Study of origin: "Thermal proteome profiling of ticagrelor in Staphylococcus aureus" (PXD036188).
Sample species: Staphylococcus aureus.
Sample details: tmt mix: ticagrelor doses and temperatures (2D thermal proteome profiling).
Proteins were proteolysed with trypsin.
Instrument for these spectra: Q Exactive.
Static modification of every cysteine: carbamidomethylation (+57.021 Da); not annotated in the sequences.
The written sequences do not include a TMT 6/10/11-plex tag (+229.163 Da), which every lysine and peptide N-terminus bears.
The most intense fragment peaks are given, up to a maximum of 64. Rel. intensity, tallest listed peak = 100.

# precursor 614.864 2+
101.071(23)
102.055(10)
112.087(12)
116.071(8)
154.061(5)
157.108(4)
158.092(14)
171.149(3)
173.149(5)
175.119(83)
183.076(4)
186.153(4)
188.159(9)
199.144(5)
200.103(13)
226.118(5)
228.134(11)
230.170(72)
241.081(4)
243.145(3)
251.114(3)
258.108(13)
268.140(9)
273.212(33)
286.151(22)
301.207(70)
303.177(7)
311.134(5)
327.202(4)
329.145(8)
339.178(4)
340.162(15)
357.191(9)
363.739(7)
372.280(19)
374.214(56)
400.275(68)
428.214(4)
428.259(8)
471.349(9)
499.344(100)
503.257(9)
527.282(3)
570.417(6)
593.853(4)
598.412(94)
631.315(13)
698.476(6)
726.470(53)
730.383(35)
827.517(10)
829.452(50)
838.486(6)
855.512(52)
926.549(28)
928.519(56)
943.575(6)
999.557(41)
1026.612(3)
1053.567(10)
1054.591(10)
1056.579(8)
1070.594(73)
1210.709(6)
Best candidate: AVVVQEAQR (near certain)
Modified residues: only the fixed ones; Theoretical neutral mass: 1227.7138 Da; Intensity explained: 81%; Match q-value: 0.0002; Measured neutral mass: 1227.713 Da; Stretches of unproven order: none
Marked peaks: y1 +R (175.119) | y2 +Q (303.177) | y3 +A (374.214) | y4 +E (503.257) | y5 +Q (631.315) | y6 +V (730.383) | y7 +V (829.452) | y8 +V (928.519) | b1 +A (301.207) | b2 +V (400.275) | b3 +V (499.344) | b4 +V (598.412) | b5 +Q (726.470) | b6 +E (855.512) | b7 +A (926.549) | y1-H2O (157.108) | y1-NH3 (158.092) | y2-NH3 (286.151) | y3-NH3 (357.191) | b6-NH3 (838.486) | a1 (273.212) | a2 (372.280) | a3 (471.349) | a4 (570.417) | a5 (698.476) | a6 (827.517) | internal VV-CO (171.149) | internal VV (199.144) | internal AQ (200.103) | internal VQ (228.134) | internal QE (258.108) | internal QEA-H2O (311.134) | internal VVQ (327.202) | internal QEA (329.145) | internal VQEA (428.214) | imm(Q) (101.071) | imm(E) (102.055) | imm(R-NH3) (112.087) | tag ion (230.170)